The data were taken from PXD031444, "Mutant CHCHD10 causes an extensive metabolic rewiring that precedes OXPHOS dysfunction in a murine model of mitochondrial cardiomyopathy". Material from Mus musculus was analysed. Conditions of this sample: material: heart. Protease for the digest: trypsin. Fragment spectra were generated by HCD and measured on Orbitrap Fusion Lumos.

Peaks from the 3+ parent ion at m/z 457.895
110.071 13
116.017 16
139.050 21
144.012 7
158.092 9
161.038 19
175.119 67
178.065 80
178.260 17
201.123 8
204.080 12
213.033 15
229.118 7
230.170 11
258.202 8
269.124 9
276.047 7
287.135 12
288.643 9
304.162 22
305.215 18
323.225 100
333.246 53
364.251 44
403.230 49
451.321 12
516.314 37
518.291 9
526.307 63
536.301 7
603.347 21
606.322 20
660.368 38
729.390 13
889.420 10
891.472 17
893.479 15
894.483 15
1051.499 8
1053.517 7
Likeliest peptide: [TMTpro]-C[Carbamidomethyl]C[Carbamidomethyl]SGSLVER
Reliability: 99%
PTMs: a TMTpro tag on the N-terminus, carbamidomethylation on C1 and carbamidomethylation on C2
Chemical formula: C48[13C]7H95N15[15N]2O19S2
Monoisotopic mass: 1370.6607 Da
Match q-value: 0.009
Protein: Albumin (Alb, P07724)
Species: Mus musculus
Residues the ladder does not order: C1-S3
Explained peaks: 175.119 (y_1) | 304.162 (y_2) | 403.230 (y_3) | 516.314 (y_4) | 603.347 (y_5) | 660.368 (y_6) | 158.092 (y_1-17) | 287.135 (y_2-17) | 729.390 (y_7-18) | 889.420 (y_8-18) | 305.215 (intact tag)